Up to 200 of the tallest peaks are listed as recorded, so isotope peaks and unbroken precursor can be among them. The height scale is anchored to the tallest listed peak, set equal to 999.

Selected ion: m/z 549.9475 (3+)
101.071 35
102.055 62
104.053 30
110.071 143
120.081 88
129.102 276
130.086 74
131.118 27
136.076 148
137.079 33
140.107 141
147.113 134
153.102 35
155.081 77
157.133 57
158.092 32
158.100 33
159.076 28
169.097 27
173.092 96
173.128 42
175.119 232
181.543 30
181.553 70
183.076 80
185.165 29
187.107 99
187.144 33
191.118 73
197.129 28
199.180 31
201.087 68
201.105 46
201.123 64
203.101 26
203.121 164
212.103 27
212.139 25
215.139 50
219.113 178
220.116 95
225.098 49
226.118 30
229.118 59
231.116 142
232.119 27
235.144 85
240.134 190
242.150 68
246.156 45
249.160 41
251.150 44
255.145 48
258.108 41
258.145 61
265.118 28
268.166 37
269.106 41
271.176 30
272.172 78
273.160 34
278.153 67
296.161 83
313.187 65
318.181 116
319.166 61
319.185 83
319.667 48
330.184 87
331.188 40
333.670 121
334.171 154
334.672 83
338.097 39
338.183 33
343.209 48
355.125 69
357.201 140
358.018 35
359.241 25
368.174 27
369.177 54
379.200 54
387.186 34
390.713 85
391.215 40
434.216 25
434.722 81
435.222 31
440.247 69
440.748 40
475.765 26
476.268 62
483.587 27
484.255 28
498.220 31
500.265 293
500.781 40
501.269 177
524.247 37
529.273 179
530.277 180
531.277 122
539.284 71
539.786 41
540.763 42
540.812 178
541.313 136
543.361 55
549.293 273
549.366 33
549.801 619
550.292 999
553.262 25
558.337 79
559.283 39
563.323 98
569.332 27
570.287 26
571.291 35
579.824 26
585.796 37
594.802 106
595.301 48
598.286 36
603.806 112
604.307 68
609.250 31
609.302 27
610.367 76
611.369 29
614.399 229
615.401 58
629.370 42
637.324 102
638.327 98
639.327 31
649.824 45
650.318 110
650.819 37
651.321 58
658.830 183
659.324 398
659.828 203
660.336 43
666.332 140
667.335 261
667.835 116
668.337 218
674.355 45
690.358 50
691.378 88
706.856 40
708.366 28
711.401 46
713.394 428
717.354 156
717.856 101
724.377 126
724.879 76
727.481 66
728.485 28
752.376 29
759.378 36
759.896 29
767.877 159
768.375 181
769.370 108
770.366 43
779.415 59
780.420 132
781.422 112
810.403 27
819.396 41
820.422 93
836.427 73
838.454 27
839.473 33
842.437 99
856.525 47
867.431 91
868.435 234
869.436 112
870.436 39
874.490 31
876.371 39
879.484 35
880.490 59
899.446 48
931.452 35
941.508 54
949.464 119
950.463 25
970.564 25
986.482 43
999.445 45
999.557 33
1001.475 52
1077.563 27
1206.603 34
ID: EALQEKEEQK[Propionyl]TMK
Match confidence: 90%
Chemical formula: C69H118N18O26S
Theoretical neutral mass: 1646.8185 Da
Share of listed intensity explained: 21%
Bonds covered: 11 of 12
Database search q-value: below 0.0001
Observed mass: 1646.821 Da
Ion assignments: 101.071 is imm. Q; 102.055 is a1; 104.053 is imm. M; 129.102 is y1-H2O; 130.086 is y1-NH3; 147.113 is y1; 173.092 is a2; 183.076 is b2-H2O; 201.087 is b2; 273.160 is y4-H2O++; 278.153 is y2; 296.161 is b3-H2O; 313.187 is int(ALQ); 369.177 is int(EKE-H2O); 379.200 is y3; 387.186 is int(EKE); 530.277 is y8-H2O++; 539.284 is y8++; 539.786 is y8++ iso1; 553.262 is b5-H2O; 563.323 is y4; 594.802 is y9-H2O++; 595.301 is y9-H2O++ iso1; 603.806 is y9++; 604.307 is y9++ iso1; 658.830 is y10-H2O++; 659.324 is y10-NH3++; 659.828 is y10-NH3++ iso1; 674.355 is y5-NH3; 691.378 is y5; 724.377 is y11++; 724.879 is y11++ iso1; 759.896 is y12++; 810.403 is b7-H2O; 820.422 is y6; 931.452 is y7-H2O; 949.464 is y7; 950.463 is y7 iso1; 1077.563 is y8; 1206.603 is y9

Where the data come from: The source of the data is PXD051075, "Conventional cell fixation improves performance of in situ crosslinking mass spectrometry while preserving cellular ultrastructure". The study's record names Escherichia coli and Homo sapiens. Sample details: strain: A549; material: cells; treatment: 4% formaldehyde fixation; dose: 1 mM labeling reagent; time: 30 min labeling; medium: Ham's F-12K with 10% FBS. Protein digestion was performed with trypsin. Data were collected with HCD fragmentation on Orbitrap Eclipse.